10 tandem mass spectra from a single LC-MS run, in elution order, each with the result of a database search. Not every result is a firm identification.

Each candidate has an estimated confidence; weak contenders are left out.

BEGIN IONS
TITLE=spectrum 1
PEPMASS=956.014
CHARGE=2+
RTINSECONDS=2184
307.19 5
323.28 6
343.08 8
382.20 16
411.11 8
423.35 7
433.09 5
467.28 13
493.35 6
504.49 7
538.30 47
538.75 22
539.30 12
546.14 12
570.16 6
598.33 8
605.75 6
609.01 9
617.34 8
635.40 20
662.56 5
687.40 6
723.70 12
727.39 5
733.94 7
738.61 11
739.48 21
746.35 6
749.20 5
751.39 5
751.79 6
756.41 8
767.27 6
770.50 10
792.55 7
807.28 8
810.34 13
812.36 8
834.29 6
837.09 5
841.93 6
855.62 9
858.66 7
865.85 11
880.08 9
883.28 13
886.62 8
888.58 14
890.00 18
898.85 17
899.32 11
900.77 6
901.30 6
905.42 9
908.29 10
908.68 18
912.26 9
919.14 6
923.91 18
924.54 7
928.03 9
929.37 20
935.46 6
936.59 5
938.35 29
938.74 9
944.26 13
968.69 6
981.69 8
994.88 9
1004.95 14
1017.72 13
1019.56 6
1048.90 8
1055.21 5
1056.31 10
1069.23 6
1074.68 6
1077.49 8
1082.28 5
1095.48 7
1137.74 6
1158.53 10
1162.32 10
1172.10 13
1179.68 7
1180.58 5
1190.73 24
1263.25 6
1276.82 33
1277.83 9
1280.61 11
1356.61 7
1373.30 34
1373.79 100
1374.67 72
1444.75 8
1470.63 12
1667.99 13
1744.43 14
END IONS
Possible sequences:
1. KPVAAAPPPPPAADSTAQPK (high, 99%)
Bonds covered: 10 of 19; Source protein: Solute carrier family 35 member B1 (AB1Y20_009763, A0AB34K7H5)
Interpreted peaks:
* 307.19 = b3-18
* 467.28 = b5
* 493.35 = y10^2
* 538.30 = b6
* 617.34 = b7-18
* 635.40 = b7
* 687.40 = y14^2
* 746.35 = y7
* 770.50 = b17^2
* 812.36 = b9-17
* 883.28 = b19^2 or y19-18^2
* 888.58 = y9
* 908.68 = b10-18
* 968.69 = y10-17
* 1137.74 = a13
* 1179.68 = y12
* 1180.58 = y12 iso1
* 1276.82 = y13
* 1277.83 = y13 iso1
* 1280.61 = b14
* 1373.79 = y14
* 1374.67 = y14 iso1
* 1444.75 = y15
* 1667.99 = b18

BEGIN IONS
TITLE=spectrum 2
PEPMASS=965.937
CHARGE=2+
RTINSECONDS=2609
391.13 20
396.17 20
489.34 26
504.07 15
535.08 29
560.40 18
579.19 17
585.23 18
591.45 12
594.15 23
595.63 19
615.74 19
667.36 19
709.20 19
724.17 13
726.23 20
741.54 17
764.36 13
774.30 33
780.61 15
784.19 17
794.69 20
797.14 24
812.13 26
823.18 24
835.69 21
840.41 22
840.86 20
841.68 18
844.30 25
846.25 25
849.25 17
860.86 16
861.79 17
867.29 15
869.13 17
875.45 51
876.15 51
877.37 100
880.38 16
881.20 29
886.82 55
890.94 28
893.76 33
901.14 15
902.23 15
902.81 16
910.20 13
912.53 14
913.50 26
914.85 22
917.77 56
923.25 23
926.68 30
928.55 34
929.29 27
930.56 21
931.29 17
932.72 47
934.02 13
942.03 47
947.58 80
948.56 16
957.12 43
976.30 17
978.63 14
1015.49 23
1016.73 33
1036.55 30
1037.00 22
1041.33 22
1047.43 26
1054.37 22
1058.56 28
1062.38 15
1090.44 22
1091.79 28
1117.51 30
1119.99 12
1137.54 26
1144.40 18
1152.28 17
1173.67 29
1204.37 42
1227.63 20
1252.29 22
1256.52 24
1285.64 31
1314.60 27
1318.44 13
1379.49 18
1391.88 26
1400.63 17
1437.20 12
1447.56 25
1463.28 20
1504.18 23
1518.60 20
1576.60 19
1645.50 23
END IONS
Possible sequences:
1. APADGGGSGGGGGGVGGGGGGAAFAR (fairly high, 90%)
Bonds covered: 10 of 25; Source protein: DUF7796 domain-containing protein (AB1Y20_007667, A0AB34IYC1)
Interpreted peaks:
* 535.08 = y5
* 709.20 = b10-18
* 784.19 = b11
* 823.18 = b12-18
* 846.25 = y23^2
* 877.37 = y11
* 930.56 = y25^2
* 957.12 = p-18^2
* 976.30 = y12
* 1054.37 = b15
* 1090.44 = y14
* 1204.37 = y16
* 1318.44 = y18
* 1576.60 = y22

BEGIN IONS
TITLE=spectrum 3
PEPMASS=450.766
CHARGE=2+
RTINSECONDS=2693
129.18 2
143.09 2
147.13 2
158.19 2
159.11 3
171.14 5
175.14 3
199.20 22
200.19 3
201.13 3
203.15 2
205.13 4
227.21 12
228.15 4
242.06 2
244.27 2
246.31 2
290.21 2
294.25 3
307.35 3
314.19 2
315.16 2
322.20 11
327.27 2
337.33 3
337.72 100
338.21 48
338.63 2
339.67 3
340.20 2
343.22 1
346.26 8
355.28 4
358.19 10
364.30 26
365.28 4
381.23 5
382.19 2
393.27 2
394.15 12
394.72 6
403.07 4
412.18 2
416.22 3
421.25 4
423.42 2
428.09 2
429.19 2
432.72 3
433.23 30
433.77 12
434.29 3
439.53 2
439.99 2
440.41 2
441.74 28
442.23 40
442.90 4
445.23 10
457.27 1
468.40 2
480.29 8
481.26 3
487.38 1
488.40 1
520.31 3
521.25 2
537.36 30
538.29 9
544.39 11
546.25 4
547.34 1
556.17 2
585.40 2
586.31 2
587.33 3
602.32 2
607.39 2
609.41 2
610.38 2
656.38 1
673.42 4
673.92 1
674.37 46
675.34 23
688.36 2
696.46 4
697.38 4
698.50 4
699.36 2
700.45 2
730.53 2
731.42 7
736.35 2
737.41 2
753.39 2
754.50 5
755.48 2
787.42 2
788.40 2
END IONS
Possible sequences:
1. LLHGVSFK (high, 99%)
Bonds covered: 7 of 7; Source protein: 60S ribosomal protein L31 (AB1Y20_016832, A0AB34I946)
Interpreted peaks:
* 129.18 = y1-18
* 147.13 = y1
* 199.20 = a2
* 227.21 = b2
* 294.25 = y2
* 337.72 = y6^2
* 346.26 = b3-18
* 364.30 = b3
* 365.28 = b3 iso1
* 381.23 = y3
* 382.19 = y3 iso1
* 394.15 = y7^2
* 421.25 = b4
* 442.23 = p-18^2
* 480.29 = y4
* 481.26 = y4 iso1
* 537.36 = y5
* 538.29 = y5 iso1
* 674.37 = y6
* 675.34 = y6 iso1
* 754.50 = b7
* 755.48 = b7 iso1
* 787.42 = y7

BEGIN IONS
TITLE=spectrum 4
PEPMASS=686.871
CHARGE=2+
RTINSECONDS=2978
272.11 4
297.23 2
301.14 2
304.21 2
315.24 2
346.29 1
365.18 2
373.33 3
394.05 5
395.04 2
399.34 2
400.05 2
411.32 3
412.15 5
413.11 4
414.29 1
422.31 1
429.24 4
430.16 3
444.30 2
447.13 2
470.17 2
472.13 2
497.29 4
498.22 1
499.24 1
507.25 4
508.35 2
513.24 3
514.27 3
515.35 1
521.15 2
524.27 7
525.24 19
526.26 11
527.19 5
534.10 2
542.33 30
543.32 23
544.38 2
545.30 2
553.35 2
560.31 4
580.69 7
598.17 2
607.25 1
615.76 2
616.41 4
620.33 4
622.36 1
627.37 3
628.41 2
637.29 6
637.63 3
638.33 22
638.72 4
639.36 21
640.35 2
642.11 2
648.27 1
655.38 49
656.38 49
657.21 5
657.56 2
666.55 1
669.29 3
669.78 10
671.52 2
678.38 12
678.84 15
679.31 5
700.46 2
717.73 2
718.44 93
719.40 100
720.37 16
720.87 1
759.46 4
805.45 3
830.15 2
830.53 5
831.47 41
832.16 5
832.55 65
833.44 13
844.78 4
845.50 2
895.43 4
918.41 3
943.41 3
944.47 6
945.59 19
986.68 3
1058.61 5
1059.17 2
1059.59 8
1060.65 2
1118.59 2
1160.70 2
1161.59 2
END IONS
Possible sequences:
1. AAATNIIPSSTGAAK (high, 99%)
Bonds covered: 4 of 14
Interpreted peaks:
* 297.23 = b4-18
* 412.15 = b5-17
* 524.27 = b6-18
* 525.24 = b6-17
* 542.33 = b6
* 627.37 = a7
* 637.29 = b7-18
* 638.33 = b7-17
* 655.38 = b7
* 678.84 = p-17^2
* 718.44 = y8
* 831.47 = y9
* 944.47 = y10
* 1058.61 = y11

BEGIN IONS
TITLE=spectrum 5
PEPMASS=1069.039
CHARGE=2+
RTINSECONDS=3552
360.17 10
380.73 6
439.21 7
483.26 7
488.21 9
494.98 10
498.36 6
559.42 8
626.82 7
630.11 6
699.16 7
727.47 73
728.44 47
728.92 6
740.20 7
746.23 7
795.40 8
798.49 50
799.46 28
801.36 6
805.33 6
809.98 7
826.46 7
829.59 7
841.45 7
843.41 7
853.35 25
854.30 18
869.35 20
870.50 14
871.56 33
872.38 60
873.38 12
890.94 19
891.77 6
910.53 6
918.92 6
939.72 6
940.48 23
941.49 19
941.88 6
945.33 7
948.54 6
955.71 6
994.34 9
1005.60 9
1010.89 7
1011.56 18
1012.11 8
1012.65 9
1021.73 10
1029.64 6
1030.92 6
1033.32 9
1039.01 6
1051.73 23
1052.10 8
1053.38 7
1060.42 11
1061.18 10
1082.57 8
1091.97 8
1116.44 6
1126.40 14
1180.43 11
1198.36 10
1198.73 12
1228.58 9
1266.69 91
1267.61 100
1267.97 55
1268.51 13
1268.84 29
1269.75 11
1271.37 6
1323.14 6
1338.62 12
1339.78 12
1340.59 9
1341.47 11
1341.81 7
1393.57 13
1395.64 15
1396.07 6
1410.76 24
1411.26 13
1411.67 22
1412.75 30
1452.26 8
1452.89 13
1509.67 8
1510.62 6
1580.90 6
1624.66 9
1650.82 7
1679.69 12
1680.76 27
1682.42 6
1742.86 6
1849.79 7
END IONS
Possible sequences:
1. AGVMVGGGGGGAP(ox)AAAAAAPAAGAAAAK (medium, 80%)
2. AGVM(ox)VGGGGGGAPAAAAAAPAAGAAAAK (very low, 15%)
These differ only in where the modification sits.
Source protein: Uncharacterized protein (AB1Y20_000961, A0AB34KAM7)
Interpreted peaks, taking the likeliest candidate:
* 360.17 = y4
* 488.21 = y6
* 559.42 = y7
* 727.47 = y9
* 798.49 = y10
* 799.46 = y10 iso1
* 843.41 = a12
* 853.35 = b12-18
* 869.35 = y11
* 870.50 = y11 iso1
* 871.56 = b12
* 940.48 = y12
* 955.71 = y25^2
* 1011.56 = y13
* 1082.57 = y14
* 1126.40 = b15
* 1266.69 = y16
* 1410.76 = b19
* 1679.69 = y23

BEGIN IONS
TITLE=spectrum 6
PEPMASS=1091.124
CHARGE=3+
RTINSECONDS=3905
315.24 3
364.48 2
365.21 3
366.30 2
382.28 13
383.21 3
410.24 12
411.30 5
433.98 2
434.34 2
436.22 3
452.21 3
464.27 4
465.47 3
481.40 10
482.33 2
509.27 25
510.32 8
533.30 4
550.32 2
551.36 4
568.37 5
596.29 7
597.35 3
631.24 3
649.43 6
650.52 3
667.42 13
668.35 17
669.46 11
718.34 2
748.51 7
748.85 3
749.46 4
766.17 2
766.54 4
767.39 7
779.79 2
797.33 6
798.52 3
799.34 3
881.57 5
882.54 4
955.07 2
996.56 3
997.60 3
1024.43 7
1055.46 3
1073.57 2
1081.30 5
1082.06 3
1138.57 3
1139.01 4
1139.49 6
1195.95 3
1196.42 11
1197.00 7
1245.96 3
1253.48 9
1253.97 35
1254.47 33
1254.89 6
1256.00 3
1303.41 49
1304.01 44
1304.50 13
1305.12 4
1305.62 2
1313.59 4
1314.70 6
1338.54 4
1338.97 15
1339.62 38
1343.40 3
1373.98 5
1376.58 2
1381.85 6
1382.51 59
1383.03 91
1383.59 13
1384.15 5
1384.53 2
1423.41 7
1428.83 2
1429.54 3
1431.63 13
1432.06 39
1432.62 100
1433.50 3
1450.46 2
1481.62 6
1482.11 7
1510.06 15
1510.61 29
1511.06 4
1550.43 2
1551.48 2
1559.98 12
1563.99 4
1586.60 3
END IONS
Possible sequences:
1. GPVGVVSAVDDDDDEDEEDEEEEEPQKPAK (high, 99%)
Bonds covered: 12 of 29; Source protein: Uncharacterized protein (AB1Y20_017136, A0AB34IBT8)
Interpreted peaks:
* 315.24 = y3
* 382.28 = a5
* 410.24 = b5
* 481.40 = a6
* 509.27 = b6
* 510.32 = b6 iso1
* 596.29 = b7
* 597.35 = b7 iso1
* 667.42 = b8
* 668.35 = y6
* 766.54 = b9
* 797.33 = y7
* 798.52 = y7 iso1
* 881.57 = b10
* 996.56 = b11
* 1055.46 = y9
* 1138.57 = y19^2
* 1196.42 = y20^2
* 1253.97 = y21^2
* 1303.41 = y22^2
* 1338.97 = y23^2
* 1382.51 = y24^2
* 1432.06 = y25^2
* 1510.06 = y27^2

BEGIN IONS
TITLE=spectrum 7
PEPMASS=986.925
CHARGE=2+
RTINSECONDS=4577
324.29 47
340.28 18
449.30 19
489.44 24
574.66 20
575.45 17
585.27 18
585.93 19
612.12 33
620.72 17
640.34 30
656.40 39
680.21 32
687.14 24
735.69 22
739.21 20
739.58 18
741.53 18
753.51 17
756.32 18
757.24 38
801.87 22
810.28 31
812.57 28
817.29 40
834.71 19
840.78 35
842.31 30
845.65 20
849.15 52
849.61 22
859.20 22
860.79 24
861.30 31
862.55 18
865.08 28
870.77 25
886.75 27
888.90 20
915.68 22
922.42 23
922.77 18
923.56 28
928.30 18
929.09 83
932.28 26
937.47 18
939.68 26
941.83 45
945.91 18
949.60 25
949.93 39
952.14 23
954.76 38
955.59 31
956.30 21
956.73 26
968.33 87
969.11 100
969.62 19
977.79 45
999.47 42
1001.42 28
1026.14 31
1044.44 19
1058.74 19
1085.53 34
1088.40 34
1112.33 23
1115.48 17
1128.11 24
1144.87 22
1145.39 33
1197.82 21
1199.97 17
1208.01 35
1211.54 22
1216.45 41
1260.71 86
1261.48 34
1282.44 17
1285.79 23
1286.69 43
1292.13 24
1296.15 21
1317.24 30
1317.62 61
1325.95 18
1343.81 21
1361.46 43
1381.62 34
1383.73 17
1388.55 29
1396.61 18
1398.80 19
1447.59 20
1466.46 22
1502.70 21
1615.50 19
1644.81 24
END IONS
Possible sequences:
1. GHYLNATAATMEDMYER (high, 98%)
Bonds covered: 7 of 16; Source protein: Ribulose bisphosphate carboxylase large chain (rbcL, Q9GFX2)
Interpreted peaks:
* 340.28 = b3-18
* 449.30 = y3-18
* 585.27 = b5
* 656.40 = b6
* 757.24 = b7
* 842.31 = y6
* 956.30 = y7-17
* 977.79 = p-18^2
* 1145.39 = y9
* 1216.45 = y10
* 1260.71 = b12
* 1317.62 = y11
* 1388.55 = y12
* 1502.70 = y13

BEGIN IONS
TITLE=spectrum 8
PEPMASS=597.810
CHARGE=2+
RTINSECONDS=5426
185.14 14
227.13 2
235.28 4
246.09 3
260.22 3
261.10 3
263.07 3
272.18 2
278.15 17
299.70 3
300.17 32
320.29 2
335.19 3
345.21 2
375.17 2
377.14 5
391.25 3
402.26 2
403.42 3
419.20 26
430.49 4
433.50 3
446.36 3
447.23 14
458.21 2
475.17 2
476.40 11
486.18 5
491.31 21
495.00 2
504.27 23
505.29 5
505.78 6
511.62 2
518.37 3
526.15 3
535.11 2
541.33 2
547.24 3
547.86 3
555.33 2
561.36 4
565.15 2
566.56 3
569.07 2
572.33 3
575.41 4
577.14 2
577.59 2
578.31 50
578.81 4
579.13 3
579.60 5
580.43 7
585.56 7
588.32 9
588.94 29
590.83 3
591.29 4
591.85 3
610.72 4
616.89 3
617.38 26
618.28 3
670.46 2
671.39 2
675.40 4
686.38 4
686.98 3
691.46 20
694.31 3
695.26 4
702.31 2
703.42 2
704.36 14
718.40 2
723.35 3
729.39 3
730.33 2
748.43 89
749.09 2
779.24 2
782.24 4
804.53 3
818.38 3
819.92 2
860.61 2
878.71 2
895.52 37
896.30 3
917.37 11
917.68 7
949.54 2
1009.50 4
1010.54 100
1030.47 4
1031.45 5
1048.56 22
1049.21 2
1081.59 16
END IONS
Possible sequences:
1. IADFGLSNVMK (high, 99%)
Bonds covered: 10 of 10; Source protein: non-specific serine/threonine protein kinase (AB1Y20_019265, A0AB34JTI7)
Interpreted peaks:
* 185.14 = b2
* 260.22 = y2-18
* 261.10 = y2-17
* 272.18 = a3
* 278.15 = y2
* 300.17 = b3
* 419.20 = a4
* 447.23 = b4
* 491.31 = y4
* 504.27 = b5
* 505.29 = b5 iso1
* 578.31 = y5
* 588.94 = p-18^2
* 617.38 = b6
* 618.28 = b6 iso1
* 686.38 = b7-18
* 691.46 = y6
* 704.36 = b7
* 748.43 = y7
* 818.38 = b8
* 895.52 = y8
* 917.37 = b9
* 1010.54 = y9
* 1048.56 = b10
* 1081.59 = y10

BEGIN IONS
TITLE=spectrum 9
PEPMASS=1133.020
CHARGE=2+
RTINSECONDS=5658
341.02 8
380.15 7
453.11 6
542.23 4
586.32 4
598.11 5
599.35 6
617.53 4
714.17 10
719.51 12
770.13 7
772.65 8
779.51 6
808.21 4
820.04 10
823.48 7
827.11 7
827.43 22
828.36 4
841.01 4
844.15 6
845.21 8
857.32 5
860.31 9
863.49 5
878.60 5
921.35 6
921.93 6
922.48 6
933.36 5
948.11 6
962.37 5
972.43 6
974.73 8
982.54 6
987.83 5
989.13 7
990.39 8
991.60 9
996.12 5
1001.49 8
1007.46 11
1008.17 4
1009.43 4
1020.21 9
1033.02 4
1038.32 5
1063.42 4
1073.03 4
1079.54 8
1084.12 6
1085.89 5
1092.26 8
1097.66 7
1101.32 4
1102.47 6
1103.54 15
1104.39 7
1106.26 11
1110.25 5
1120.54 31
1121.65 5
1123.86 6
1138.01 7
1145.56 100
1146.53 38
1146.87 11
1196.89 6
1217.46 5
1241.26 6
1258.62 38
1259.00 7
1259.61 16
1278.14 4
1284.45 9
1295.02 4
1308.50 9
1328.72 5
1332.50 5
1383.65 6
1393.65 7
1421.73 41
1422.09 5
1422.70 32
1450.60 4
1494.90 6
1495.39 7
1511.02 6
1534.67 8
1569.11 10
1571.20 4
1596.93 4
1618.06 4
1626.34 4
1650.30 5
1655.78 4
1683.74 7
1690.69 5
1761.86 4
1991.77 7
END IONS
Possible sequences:
1. QDNEEDIYLPDTIDVTEQK (fairly high, 90%)
Bonds covered: 6 of 18; Source protein: Uncharacterized protein (AB1Y20_016688, A0AB34IBH6)
Interpreted peaks:
* 586.32 = y5-18
* 599.35 = b5-17
* 714.17 = b6-17
* 719.51 = y6
* 827.43 = b7-17
* 828.36 = b7-17 iso1
* 990.39 = b8-17
* 1007.46 = b8
* 1102.47 = b9-18
* 1103.54 = b9-17
* 1104.39 = b9-17 iso1
* 1120.54 = b9
* 1121.65 = b9 iso1
* 1145.56 = y10
* 1146.53 = y10 iso1
* 1217.46 = b10
* 1258.62 = y11
* 1332.50 = b11
* 1421.73 = y12
* 1761.86 = y15-17

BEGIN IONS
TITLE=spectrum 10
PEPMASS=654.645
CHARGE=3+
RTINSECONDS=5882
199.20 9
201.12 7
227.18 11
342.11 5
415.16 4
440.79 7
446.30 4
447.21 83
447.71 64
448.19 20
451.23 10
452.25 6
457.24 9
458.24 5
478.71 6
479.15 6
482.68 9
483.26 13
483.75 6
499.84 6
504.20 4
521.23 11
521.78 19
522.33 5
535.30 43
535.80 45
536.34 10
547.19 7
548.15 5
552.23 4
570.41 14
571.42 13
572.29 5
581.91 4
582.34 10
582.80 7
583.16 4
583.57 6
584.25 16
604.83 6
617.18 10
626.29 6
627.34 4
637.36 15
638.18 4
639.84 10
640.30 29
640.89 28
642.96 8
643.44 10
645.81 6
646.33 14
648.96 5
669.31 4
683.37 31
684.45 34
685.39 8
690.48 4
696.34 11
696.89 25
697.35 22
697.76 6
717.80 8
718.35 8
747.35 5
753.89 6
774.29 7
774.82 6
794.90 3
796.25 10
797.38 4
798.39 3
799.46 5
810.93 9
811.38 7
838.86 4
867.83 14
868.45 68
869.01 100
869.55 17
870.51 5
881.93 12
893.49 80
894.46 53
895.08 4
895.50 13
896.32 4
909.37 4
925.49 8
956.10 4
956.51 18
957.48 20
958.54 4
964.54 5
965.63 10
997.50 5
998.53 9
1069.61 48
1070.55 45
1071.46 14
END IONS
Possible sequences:
1. DISLVHC(cam)MIPLGSC(cam)TMK (high, 98%)
Bonds covered: 6 of 16; Source protein: Glycine cleavage system P protein (AB1Y20_017002, A0AB34I7M3)
Interpreted peaks:
* 201.12 = a2
* 447.21 = y8^2
* 521.23 = y4-18
* 535.30 = b9^2
* 584.25 = b10^2
* 626.29 = y5
* 640.30 = b11^2 or y11-18^2
* 683.37 = y6
* 796.25 = y7
* 797.38 = y7 iso1
* 867.83 = y15^2
* 893.49 = y8
* 894.46 = y8 iso1
* 956.51 = b8
* 1069.61 = b9

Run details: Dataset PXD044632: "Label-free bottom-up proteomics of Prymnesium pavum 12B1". Source organism: Prymnesium parvum. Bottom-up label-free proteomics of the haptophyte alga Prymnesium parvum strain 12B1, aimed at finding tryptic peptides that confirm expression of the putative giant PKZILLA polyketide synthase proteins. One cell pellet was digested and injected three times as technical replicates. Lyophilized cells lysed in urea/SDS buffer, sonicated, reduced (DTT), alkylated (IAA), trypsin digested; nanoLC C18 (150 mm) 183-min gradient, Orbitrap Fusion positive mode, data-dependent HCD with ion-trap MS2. Recorded for this sample: strain: 12B1; material: lyophilized cell pellet; extract: tryptic peptides (urea/SDS lysate). enzyme=trypsin. How were the spectra acquired? On Orbitrap Fusion, using CID. Fragment m/z values are accurate only to about 0.5.